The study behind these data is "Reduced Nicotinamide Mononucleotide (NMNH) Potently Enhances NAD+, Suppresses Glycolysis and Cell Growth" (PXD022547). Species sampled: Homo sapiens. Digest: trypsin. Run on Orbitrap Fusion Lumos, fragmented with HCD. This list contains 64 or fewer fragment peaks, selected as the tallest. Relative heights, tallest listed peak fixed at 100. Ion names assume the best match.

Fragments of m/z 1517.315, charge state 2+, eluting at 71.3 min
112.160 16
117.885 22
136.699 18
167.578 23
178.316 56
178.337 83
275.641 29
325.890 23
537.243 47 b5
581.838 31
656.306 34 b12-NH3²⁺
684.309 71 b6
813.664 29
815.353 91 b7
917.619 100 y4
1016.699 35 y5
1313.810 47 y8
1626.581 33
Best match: LNDGHFMPVLGFGTYAPAEVPK[TMT6plex]SK[TMT6plex] (confidence 90%)
Theoretical neutral mass: 3032.6199 Da